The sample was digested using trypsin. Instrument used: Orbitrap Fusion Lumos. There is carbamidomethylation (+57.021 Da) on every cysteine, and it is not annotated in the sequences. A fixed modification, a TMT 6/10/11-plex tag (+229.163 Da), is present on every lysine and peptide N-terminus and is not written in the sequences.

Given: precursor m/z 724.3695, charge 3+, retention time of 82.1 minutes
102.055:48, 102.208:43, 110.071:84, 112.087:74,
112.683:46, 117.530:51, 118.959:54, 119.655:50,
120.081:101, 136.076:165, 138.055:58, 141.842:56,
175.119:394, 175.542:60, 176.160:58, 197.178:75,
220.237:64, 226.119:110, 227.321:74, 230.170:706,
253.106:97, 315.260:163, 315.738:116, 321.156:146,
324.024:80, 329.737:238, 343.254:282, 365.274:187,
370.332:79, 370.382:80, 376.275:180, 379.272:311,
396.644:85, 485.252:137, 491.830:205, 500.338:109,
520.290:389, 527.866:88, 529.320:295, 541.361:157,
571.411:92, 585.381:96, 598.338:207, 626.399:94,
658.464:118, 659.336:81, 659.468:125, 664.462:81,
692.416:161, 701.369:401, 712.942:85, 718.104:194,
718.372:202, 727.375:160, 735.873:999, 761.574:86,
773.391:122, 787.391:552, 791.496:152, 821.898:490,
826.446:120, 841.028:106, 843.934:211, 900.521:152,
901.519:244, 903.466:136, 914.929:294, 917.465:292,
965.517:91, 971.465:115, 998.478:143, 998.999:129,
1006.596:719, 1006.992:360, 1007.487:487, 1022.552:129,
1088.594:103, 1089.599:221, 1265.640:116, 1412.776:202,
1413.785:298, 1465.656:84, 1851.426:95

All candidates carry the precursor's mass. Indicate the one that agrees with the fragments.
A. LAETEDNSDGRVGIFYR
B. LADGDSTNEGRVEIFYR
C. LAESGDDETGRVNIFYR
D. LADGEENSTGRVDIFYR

Choice B (LADGDSTNEGRVEIFYR).

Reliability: near certain, 99%
Marked peaks: 175.119 = y1, 485.252 = y3, 598.338 = y4, 727.375 = y5, 826.446 = y6, 520.290 = y8++, 735.873 = y12++, 821.898 = y14++, 914.929 = y16++, 343.254 = b1, 529.320 = b3, 701.369 = b5, 787.391 = b13++, 843.934 = b14++, 917.465 = b15++, 998.999 = b16++, 321.156 = y2-NH3, 965.517 = y7-NH3, 1022.552 = y8-NH3, 1265.640 = y10-NH3, 315.260 = a1, 718.372 = precursor-H2O+++, 102.055 = immonium E, 112.087 = immonium R-NH3, 120.081 = immonium F, 136.076 = immonium Y, 230.170 = cleaved tag